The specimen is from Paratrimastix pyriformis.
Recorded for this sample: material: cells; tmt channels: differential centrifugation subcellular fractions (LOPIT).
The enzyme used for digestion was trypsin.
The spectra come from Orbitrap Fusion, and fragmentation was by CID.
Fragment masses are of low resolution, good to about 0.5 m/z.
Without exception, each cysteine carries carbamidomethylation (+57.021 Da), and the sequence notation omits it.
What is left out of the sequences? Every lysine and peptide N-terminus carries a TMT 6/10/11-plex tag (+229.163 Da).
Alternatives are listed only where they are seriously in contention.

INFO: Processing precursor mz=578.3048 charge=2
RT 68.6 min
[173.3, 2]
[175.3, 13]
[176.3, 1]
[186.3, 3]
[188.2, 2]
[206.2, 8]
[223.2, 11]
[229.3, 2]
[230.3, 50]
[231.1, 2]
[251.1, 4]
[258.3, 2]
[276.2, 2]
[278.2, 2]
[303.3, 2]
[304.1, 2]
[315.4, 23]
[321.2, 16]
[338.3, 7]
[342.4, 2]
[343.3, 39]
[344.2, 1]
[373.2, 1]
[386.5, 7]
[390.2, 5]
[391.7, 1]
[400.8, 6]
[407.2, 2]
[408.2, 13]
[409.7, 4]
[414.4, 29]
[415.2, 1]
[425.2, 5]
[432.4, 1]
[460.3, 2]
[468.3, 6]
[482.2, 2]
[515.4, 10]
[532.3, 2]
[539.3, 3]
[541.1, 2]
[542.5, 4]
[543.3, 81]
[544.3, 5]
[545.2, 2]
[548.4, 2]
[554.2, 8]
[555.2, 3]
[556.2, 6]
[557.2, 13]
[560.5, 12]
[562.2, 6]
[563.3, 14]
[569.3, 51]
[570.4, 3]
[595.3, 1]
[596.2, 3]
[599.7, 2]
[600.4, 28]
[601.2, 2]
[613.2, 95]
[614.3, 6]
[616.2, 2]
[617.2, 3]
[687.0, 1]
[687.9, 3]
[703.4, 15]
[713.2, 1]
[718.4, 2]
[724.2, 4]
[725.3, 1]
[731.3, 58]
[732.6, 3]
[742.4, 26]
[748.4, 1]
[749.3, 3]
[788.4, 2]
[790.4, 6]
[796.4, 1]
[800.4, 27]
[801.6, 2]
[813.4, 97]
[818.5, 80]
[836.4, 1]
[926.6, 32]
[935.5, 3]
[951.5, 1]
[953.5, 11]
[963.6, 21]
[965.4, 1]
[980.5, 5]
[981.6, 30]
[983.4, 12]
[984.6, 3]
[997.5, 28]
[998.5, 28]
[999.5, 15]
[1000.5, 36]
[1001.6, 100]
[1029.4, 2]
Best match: LAEGMSYR
Estimated confidence: confident
PTMs: only the fixed ones
Molecular formula: C47[13C]4H83N12[15N]O15S
Monoisotopic mass: 1154.5957 Da
Explained intensity: 60%
Bonds covered: 7 of 7
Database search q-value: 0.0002
From protein: 40S ribosomal protein S27 (PAPYR_833, A0ABQ8UUK6)
Position in protein: 77-84
Residues whose order the peaks leave open: none
Ions assigned: 813.4 (y7) | 613.2 (y5) | 543.3 (b3) | 818.5 (b6) | 731.3 (b5) | 569.3 (precursor-H2O²⁺) | 343.3 (b1) | 981.6 (b7) | 414.4 (b2) | 600.4 (b4) | 800.4 (b6-H2O) | 742.4 (y6) | 315.4 (a1) | 963.6 (b7-H2O) | 321.2 (y2-NH3) | 175.3 (y1) | 408.2 (y3-NH3) | 953.5 (a7) | 515.4 (a3) | 338.3 (y2) | 614.3 (y5 isotope) | 556.2 (y4) | 425.2 (y3) | 544.3 (b3 isotope) | 596.2 (y5-NH3) | 539.3 (y4-NH3) | 601.2 (b4 isotope) | 801.6 (b6-H2O isotope) | 415.2 (b2 isotope)